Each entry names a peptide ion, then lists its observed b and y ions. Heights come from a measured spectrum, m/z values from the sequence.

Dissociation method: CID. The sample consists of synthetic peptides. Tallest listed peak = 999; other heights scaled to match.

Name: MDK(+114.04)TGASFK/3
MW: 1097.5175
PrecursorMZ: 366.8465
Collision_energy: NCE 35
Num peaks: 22
147.113 20 y1
191.110 30 y3++
226.629 60 y4++
245.110 90 b3++
247.075 150 b2
255.140 100 y5++
294.181 50 y2
295.634 290 b4++
305.663 130 y6++
324.145 100 b5++
359.663 120 b6++
381.213 390 y3
403.179 20 b7++
426.732 460 y7++
452.250 240 y4
476.713 20 b8++
484.246 999 y8++
489.213 60 b3
509.272 679 y5
590.260 80 b4
610.320 90 y6
647.282 20 b5

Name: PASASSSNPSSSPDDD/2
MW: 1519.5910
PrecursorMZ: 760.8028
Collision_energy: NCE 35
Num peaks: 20
249.072 20 y2
327.166 30 b4
414.198 20 b5
461.151 639 y4
501.230 40 b6
548.183 639 y5
588.262 100 b7
635.216 80 y6
702.305 689 b8
722.247 40 y7
799.358 20 b9
819.300 999 y8
886.390 140 b10
933.343 150 y9
973.422 639 b11
1020.375 30 y10
1060.454 589 b12
1107.407 40 y11
1194.439 50 y12
1272.534 10 b14

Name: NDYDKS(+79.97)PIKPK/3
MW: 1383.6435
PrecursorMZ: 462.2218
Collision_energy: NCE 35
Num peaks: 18
230.077 224 b2
244.166 163 y2
291.702 184 y5++
372.261 82 y3
375.202 82 y6++
393.140 102 b3
402.134 41 b6++
439.249 224 y7++
450.660 448 b7++
485.345 20 y4
496.762 163 y8++
508.167 102 b4
571.250 41 b9++
578.294 999 y9++
582.397 82 y5
619.776 20 b10++
636.262 408 b5
749.396 61 y6

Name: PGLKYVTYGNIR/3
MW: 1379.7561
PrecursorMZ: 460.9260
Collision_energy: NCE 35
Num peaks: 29
155.081 46 b2
175.119 115 y1
198.634 23 b4++
230.137 23 y4++
268.166 57 b3
280.166 34 b5++
288.203 69 y2
311.669 264 y5++
329.700 149 b6++
362.193 172 y6++
380.224 184 b7++
396.261 92 b4
402.246 172 y3
411.727 46 y7++
490.266 34 b9++
493.259 23 y8++
547.287 34 b10++
557.306 92 y9++
559.324 138 b5
603.830 11 b11++
613.848 172 y10++
622.331 999 y5
642.359 678 y11++
658.392 195 b6
723.378 482 y6
759.440 184 b7
822.447 46 y7
922.503 11 b8
985.510 34 y8

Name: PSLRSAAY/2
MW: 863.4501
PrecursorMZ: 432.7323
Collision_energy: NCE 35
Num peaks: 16
182.081 589 y1
185.092 110 b2
227.642 30 b4++
253.118 200 y2
271.158 20 b5++
298.176 40 b3
306.677 150 b6++
342.195 579 b7++
411.187 30 y4
454.277 130 b4
541.309 40 b5
567.289 130 y5
612.346 350 b6
680.373 360 y6
683.383 999 b7
767.405 400 y7

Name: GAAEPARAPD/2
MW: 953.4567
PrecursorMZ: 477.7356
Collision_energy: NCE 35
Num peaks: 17
200.103 60 b3
231.098 90 y2
302.135 60 y3
313.666 100 y6++
329.146 410 b4
378.188 30 y7++
411.217 50 b9++
413.706 110 y8++
426.198 10 b5
458.236 20 y4
497.235 20 b6
529.273 20 y5
626.326 999 y6
653.337 50 b7
724.374 110 b8
755.368 50 y7
826.405 10 y8

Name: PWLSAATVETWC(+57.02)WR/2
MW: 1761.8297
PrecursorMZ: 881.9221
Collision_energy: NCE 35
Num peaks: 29
284.139 182 b2
361.198 91 y2
397.223 363 b3
484.255 227 b4
518.737 91 y7++
521.229 227 y3
555.293 136 b5
569.261 318 y8++
604.779 45 y9++
626.330 272 b6
640.298 182 y10++
683.814 136 y11++
707.308 363 y4
727.377 954 b7
740.356 91 y12++
808.356 999 y5
826.446 409 b8
833.396 182 y13++
937.398 818 y6
955.488 182 b9
1036.467 318 y7
1056.536 182 b10
1137.515 363 y8
1208.552 409 y9
1242.615 91 b11
1279.589 182 y10
1366.621 318 y11
1479.705 91 y12
1588.725 91 b13

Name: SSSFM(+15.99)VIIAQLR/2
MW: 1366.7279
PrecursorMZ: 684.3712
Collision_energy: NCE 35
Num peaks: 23
262.103 42 b3
288.203 179 y2
357.237 105 y6++
406.771 32 y7++
409.172 147 b4
416.262 421 y3
480.289 53 y8++
487.299 999 y4
553.823 294 y9++
556.207 179 b5
597.339 221 y10++
600.383 967 y5
640.855 168 y11++
655.276 936 b6
713.467 852 y6
768.360 294 b7
812.535 368 y7
881.444 463 b8
952.481 168 b9
959.571 358 y8
1080.539 189 b10
1106.639 137 y9
1193.671 200 y10

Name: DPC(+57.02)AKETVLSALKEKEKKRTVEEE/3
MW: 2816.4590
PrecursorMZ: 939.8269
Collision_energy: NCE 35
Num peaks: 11
762.363 10 y6
766.918 20 y12++
771.895 10 b14++
858.978 20 y14++
890.458 30 y7
901.408 999 b8
1018.553 10 y8
1059.094 40 y18++
1123.616 70 y19++
1187.663 50 y20++
1223.182 70 y21++

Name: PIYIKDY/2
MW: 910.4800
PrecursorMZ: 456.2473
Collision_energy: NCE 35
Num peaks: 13
182.081 30 y1
211.144 240 b2
297.108 60 y2
365.710 100 b6++
374.207 90 b3
407.721 10 y6++
425.203 80 y3
487.292 40 b4
538.287 110 y4
615.386 30 b5
701.350 999 y5
730.413 20 b6
814.435 90 y6

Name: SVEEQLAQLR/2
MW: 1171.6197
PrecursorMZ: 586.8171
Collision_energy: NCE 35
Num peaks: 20
175.119 100 y1
187.108 130 b2
288.203 30 y2
300.695 10 y5++
316.150 220 b3
364.724 220 y6++
416.262 240 y3
429.246 659 y7++
445.193 160 b4
487.299 789 y4
493.767 819 y8++
543.301 40 y9++
573.251 40 b5
686.336 340 b6
728.441 999 y6
757.373 10 b7
857.484 779 y7
885.431 10 b8
986.527 170 y8
998.515 200 b9